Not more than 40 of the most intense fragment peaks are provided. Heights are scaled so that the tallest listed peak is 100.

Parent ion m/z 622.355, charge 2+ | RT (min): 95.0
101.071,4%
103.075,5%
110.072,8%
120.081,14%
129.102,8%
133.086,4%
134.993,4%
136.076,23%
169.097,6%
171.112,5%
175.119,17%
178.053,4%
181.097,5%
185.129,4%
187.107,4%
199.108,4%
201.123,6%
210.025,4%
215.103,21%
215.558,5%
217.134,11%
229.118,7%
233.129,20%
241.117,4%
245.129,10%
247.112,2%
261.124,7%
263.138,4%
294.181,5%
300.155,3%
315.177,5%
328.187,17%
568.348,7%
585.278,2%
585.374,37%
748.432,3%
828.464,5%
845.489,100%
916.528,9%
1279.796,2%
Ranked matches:
#1 VDLAPYPTIVR [very high]
Molecular formula: C58H94N14O16 | Intensity explained: 74% | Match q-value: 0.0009 | Protein's organism: Ixodes scapularis
Peak assignments: {"y7": 845.489, "y5": 585.374, "imm(Y)": 136.076, "b2": 215.103, "int. PY-CO": 233.129, "y1": 175.119, "b3": 328.187, "y8": 916.528, "int. DL": 229.118, "int. PY": 261.124, "y5-NH3": 568.348, "int. AP": 169.097, "int. DL-CO": 201.123, "y7-NH3": 828.464, "int. PT-H2O": 181.097, "int. PT-CO": 171.112, "int. PT": 199.108, "a2": 187.107, "int. LA": 185.129, "y6": 748.432, "int. DLA": 300.155}

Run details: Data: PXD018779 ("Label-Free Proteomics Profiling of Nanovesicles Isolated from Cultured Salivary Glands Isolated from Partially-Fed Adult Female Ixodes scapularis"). Organism of origin: Ixodes scapularis. Experimental condition: material: salivary gland extracellular vesicles; time: partially fed adult female, 24 hours ex vivo culture; medium: L15C300 vesicle-free medium; extract: sucrose gradient vesicle fraction. Cleavage enzyme: trypsin. Acquisition was done on Q Exactive HF.